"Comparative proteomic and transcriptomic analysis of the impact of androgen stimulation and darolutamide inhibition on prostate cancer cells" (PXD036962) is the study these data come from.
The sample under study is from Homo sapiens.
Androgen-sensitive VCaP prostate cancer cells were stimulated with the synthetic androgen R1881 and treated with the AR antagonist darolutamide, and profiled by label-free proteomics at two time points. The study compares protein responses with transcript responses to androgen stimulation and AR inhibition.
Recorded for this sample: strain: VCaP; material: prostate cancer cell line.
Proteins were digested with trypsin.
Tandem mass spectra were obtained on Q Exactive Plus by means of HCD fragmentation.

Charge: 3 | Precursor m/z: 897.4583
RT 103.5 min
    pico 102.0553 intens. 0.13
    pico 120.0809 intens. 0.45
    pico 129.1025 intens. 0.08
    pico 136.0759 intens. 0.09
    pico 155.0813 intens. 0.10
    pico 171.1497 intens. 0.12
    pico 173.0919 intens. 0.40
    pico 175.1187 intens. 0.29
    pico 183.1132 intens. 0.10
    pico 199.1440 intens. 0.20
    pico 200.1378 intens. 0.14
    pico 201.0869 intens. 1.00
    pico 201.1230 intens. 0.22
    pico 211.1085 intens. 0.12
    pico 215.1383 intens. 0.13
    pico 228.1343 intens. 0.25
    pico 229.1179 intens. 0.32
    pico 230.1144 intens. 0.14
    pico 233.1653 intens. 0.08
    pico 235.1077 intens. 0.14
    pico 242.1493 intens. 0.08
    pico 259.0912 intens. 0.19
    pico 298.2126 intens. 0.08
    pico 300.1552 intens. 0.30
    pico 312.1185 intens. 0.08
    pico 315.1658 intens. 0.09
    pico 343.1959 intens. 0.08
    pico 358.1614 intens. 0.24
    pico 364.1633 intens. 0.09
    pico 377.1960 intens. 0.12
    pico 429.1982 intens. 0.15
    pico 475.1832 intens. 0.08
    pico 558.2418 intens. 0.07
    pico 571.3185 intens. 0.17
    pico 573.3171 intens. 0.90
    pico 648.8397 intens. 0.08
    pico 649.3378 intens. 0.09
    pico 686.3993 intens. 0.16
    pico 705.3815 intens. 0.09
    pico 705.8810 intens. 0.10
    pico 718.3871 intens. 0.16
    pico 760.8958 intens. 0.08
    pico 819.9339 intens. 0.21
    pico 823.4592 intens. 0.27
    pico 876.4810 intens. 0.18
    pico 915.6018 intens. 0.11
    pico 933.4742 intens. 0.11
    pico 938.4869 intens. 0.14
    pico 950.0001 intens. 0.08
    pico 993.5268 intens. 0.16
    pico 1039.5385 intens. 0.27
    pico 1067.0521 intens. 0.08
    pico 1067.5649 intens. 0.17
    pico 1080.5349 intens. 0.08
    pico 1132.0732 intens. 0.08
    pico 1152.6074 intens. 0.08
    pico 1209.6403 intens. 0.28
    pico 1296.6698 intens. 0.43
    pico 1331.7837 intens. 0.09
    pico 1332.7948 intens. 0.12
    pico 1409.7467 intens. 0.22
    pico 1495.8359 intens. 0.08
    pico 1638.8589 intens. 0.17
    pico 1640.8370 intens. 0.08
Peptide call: AEVEEFSFITQLSGLTDHLPVAMR
Match confidence: very strong
Modifications: none
Chemical formula: C120H188N30O38S
Theoretical neutral mass: 2689.3422 Da
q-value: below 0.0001
Fragment annotation:
imm(E) 102.0553
imm(F) 120.0809
a2 173.0919
y1 175.1187
int LS-H2O 183.1132
b2 201.0869
int LS 201.1230
int EV-H2O 211.1085
int IT 215.1383
int EV 229.1179
int TQ 230.1144
int FS 235.1077
int QL 242.1493
int EE 259.0912
b3 300.1552
int ITQ 343.1959
int EVE 358.1614
y3 377.1960
b4 429.1982
b5 558.2418
y5 573.3171
y12^2+ 648.8397
y12^2+ iso1 649.3378
y6 686.3993
y13^2+ 705.3815
y13^2+ iso1 705.8810
y14-NH3^2+ 760.8958
y15^2+ 819.9339
y7 823.4592
y16^2+ 876.4810
y8 938.4869
y18^2+ 993.5268
y9 1039.5385
y19^2+ 1067.0521
y11 1209.6403
y12 1296.6698
y13 1409.7467
y15 1638.8589